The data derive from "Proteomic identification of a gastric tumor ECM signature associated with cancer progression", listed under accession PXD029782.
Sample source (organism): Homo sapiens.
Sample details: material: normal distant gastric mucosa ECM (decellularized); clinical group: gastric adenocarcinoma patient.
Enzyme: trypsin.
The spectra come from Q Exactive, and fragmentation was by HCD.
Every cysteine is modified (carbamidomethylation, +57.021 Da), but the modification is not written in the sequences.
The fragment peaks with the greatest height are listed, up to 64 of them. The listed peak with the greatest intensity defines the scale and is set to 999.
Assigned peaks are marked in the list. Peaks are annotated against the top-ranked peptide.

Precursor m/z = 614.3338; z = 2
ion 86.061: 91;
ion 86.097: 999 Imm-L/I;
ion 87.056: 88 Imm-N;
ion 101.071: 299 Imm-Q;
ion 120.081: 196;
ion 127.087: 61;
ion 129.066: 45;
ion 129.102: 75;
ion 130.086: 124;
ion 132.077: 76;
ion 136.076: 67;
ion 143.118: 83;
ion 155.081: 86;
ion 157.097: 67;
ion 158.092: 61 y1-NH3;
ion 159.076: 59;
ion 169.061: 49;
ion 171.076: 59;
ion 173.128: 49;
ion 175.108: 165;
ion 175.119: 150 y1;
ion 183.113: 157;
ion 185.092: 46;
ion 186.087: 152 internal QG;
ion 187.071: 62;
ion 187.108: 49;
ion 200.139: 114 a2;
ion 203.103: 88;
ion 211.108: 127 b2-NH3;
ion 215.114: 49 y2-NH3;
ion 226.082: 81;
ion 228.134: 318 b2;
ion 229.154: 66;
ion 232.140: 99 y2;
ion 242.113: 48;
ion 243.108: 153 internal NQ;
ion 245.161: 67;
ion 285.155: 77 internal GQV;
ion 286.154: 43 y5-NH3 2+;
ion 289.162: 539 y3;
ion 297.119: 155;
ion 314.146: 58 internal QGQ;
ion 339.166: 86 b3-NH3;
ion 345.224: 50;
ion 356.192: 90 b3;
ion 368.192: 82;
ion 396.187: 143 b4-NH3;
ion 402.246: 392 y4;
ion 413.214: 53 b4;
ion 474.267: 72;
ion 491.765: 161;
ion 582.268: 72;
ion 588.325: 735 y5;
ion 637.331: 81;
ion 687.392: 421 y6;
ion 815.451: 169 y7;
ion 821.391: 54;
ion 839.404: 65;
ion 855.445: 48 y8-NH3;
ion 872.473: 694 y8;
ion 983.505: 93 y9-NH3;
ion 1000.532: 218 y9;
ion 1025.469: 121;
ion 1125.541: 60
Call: LNQGQVWIGGR, very strong, 99%
PTMs: none; Formula: C54H86N18O15; Monoisotopic mass: 1226.6520 Da; Matched intensity: 68%; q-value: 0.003; From protein: Bone marrow proteoglycan (PRG2, P13727); Protein positions: 152-162; Neutral mass: 1226.653 Da; Peptide ends: one end was not made by the enzyme; Stretches of unproven order: L1-N2